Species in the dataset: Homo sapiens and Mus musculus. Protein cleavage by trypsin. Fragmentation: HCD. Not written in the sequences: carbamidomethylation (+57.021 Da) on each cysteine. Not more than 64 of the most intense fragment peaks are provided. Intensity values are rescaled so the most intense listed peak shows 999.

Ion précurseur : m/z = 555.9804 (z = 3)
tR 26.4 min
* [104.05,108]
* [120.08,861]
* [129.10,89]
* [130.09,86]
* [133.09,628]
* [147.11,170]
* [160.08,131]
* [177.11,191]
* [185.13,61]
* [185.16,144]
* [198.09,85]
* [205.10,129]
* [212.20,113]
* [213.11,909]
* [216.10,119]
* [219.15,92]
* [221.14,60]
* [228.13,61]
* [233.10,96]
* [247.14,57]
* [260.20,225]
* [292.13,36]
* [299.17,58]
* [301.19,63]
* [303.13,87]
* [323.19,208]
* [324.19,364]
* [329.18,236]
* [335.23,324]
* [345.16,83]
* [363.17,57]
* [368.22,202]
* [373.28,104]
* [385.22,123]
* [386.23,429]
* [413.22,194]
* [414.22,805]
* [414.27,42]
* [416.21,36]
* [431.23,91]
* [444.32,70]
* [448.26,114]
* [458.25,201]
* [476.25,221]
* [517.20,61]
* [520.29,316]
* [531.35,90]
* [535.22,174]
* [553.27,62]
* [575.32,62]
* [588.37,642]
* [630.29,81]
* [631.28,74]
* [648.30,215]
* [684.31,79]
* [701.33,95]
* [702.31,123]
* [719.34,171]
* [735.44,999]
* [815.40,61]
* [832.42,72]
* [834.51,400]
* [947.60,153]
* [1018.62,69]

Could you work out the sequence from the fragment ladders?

The neutral mass calculated from the precursor m/z 555.9804 and charge 3+ is 1664.919 Da.

y series | from C-terminus | start H2O + H+ (19.018):
y1 147.11: +128.09 = K
y2 260.20: +113.09 = L/I
y3 373.28: +113.08 = L/I
y4 444.32: +71.04 = A
y5 531.35: +87.03 = S
y6 588.37: +57.02 = G
y7 735.44: +147.07 = F
y8 834.51: +99.07 = V
y9 947.60: +113.09 = L/I
y10 1018.62: +71.02 = A
From: last y ion; to: whole peptide (MH+); difference: 647.31 = residues left unassigned

Series: b; read from: N-terminus; start: a proton (1.007):
b2 233.10: +232.09 = a gap that fits M + T (order open)
b 535.22: +302.12 = residues left unassigned
b 648.30: +113.08 = L/I
b 719.34: +71.04 = A
b 832.42: +113.08 = L/I

Reading, N- to C-terminus: <gap 232.09><gap 302.12>LALVFGSALLK (unresolved stretches are given as masses). L is written for L/I.

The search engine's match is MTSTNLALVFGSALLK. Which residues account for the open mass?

232.09: MT, 232.088 by calculation
302.12: STN, 302.123 by calculation
Peptide mass: 1664.917 Da (calculated).

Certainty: high
Interpreted peaks: 104.05: immonium M, 120.08: immonium F, 129.10: y1-H2O+, 130.09: y1-NH3+, 147.11: y1+, 185.13: int LA, 198.09: int TN-H2O, 205.10: a2+, 216.10: int TN, 219.15: int VF-CO, 228.13: int NL, 233.10: b2+, 247.14: int VF, 260.20: y2+, 292.13: a3+, 299.17: int NLA, 303.13: int STN, 329.18: int TNL, 363.17: int FGSA, 373.28: y3+, 416.21: int STNL, 444.32: y4+, 517.20: b5-H2O+, 531.35: y5+, 535.22: b5+, 588.37: y6+, 630.29: b6-H2O+, 631.28: b6-NH3+, 648.30: b6+, 701.33: b7-H2O+, 702.31: b7-NH3+, 719.34: b7+, 735.44: y7+, 815.40: b8-NH3+, 832.42: b8+, 834.51: y8+, 947.60: y9+, 1018.62: y10+